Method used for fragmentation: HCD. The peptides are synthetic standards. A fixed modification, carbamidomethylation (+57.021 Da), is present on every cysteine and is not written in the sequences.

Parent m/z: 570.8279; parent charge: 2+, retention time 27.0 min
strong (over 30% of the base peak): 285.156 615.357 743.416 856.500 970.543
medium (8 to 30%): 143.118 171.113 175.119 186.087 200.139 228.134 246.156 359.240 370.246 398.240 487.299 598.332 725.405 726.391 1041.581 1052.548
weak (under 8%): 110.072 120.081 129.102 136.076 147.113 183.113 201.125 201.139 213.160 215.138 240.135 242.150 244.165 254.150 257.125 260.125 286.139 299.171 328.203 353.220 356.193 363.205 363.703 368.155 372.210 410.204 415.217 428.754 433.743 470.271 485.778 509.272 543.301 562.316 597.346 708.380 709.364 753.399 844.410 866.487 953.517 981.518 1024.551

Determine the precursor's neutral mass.
A neutral mass of 1139.641 Da follows from (m/z − 1.00728) × 2.

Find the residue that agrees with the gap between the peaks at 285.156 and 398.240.
The gap is 113.084, which matches leucine or isoleucine (L/I), residue mass 113.084.

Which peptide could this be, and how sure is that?
VANIQQQLAR - 99%

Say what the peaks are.
143.118: a2 | 171.113: b2 | 175.119: y1 | 186.087: internal AN | 200.139: internal NI-CO | 228.134: internal NI | 242.150: internal IQ | 246.156: y2 | 257.125: internal QQ | 285.156: b3 | 299.171: internal ANI | 356.193: internal NIQ | 359.240: y3 | 363.703: y6-NH3^2+ | 370.246: a4 | 372.210: y6^2+ | 398.240: b4 | 428.754: y7^2+ | 470.271: y4-NH3 | 485.778: y8^2+ | 487.299: y4 | 509.272: b5-NH3 | 562.316: parent-NH3^2+ | 598.332: y5-NH3 | 615.357: y5 | 726.391: y6-NH3 | 743.416: y6 | 856.500: y7 | 953.517: y8-NH3 | 970.543: y8 | 1024.551: y9-NH3 | 1041.581: y9

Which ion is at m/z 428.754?
The peak at m/z 428.754 belongs to y7^2+, i.e. the last 7 residues (IQQQLAR), charge 2+.

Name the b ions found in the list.
b2, b3 and b4.

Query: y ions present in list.
y1, y2, y3, y4, y5, y6, y7, y8 and y9.